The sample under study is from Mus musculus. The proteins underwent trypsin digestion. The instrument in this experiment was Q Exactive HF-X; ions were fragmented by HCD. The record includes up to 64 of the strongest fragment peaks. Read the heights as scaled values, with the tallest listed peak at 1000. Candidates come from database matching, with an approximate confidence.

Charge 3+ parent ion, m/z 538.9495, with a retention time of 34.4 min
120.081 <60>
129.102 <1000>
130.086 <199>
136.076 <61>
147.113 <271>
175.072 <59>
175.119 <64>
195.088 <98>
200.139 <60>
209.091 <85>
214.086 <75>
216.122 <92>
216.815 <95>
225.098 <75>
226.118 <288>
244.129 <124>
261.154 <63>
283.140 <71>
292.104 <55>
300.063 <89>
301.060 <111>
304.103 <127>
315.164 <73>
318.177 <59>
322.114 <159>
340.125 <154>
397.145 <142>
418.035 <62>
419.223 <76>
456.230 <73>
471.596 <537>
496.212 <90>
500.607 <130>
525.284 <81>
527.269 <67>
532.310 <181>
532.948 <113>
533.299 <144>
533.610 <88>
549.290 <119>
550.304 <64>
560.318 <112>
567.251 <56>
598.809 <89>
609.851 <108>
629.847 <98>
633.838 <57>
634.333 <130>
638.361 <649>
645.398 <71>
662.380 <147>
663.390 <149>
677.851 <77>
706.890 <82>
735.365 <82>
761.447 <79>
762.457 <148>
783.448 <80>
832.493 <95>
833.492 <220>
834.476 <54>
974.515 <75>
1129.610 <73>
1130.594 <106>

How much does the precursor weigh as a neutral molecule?
A neutral mass of 1613.827 Da follows from (m/z − 1.00728) × 3.

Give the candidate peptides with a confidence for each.
DSHGVAQVRFVTGNK - 0.99

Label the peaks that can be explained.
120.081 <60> imm. F
129.102 <1000> y(1)-H2O
130.086 <199> y(1)-NH3
136.076 <61> ?
147.113 <271> y(1)
175.072 <59> a(2)
175.119 <64> ?
195.088 <98> ?
200.139 <60> ?
209.091 <85> ?
214.086 <75> ?
216.122 <92> ?
216.815 <95> ?
225.098 <75> ?
226.118 <288> ?
244.129 <124> y(2)-NH3
261.154 <63> y(2)
283.140 <71> ?
292.104 <55> ?
300.063 <89> ?
301.060 <111> ?
304.103 <127> ?
315.164 <73> ?
318.177 <59> y(3)
322.114 <159> b(3)-H2O
340.125 <154> b(3)
397.145 <142> b(4)
418.035 <62> ?
419.223 <76> y(4)
456.230 <73> ?
471.596 <537> y(13)+++
496.212 <90> b(5)
500.607 <130> y(14)+++
525.284 <81> ?
527.269 <67> ?
532.310 <181> ?
532.948 <113> p-H2O+++
533.299 <144> ?
533.610 <88> ?
549.290 <119> ?
550.304 <64> ?
560.318 <112> y(10)++
567.251 <56> b(6)
598.809 <89> b(11)++
609.851 <108> y(11)++
629.847 <98> y(12)-NH3++
633.838 <57> ?
634.333 <130> ?
638.361 <649> y(12)++
645.398 <71> ?
662.380 <147> ?
663.390 <149> ?
677.851 <77> b(13)++
706.890 <82> y(13)++
735.365 <82> ?
761.447 <79> ?
762.457 <148> ?
783.448 <80> ?
832.493 <95> ?
833.492 <220> ?
834.476 <54> ?
974.515 <75> ?
1129.610 <73> ?
1130.594 <106> ?